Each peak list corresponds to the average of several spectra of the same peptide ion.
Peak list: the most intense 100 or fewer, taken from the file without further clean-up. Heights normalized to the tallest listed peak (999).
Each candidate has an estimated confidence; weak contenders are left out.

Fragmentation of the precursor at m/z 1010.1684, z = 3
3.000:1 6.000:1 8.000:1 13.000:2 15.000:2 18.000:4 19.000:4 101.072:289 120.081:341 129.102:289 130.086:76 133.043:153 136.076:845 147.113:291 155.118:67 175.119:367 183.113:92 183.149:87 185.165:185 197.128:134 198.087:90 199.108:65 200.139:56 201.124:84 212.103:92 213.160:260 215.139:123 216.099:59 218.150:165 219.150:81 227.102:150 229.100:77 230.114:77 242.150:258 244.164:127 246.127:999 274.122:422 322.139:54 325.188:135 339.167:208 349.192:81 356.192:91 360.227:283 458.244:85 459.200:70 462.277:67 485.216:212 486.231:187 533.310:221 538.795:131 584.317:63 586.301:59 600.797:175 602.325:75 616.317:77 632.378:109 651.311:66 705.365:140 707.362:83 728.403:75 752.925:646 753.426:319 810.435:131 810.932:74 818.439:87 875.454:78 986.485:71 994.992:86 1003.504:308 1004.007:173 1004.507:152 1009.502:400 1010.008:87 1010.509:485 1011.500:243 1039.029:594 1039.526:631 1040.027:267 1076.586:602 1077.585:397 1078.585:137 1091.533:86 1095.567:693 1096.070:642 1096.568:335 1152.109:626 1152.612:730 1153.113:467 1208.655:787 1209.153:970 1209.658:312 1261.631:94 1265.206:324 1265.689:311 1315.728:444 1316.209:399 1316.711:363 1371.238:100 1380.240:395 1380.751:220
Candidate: QLNFVAC[+57.0215]GLQSAYVSENAPEAFVALMAK
Reliability: very likely, 90%
Close rivals: -
Modified residues: carbamidomethylation on C7 | Molecular formula: C135H210N34O41S2 | Explained intensity: 25% | Backbone bonds with an ion: 11 of 27 | Source protein: Sugar phosphatase YbiV (ybiV, P75792) | Residues: 101-128 | Taxon: Escherichia coli
Identified fragments: y1+ at 147.113, y2+ at 218.150, y3+ at 349.192, y4+ at 462.277, y5+ at 533.310, y6+ at 632.378, y10+ at 1076.586, y10++ at 538.795, b2+ at 242.150, b3+ at 356.192, b5+ at 602.325, b9+ at 1003.504, y1-H2O+ at 129.102, y1-NH3+ at 130.086, y2-H2O+ at 200.139, y2-NH3+ at 201.124, b3-NH3+ at 339.167, b4-NH3+ at 486.231, b5-H2O+ at 584.317, b9-NH3+ at 986.485, a1+ at 101.072, internal SAY at 322.139, internal C[+57.0215]GLQ at 459.200, immonium F at 120.081, immonium C(cam) at 133.043, immonium Y at 136.076, b9+ M+1 at 1004.507, y10+ M+1 at 1077.585, y10+ M+2 at 1078.585

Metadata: The sample analysed here came from Escherichia coli. The spectra were recorded with HCD fragmentation.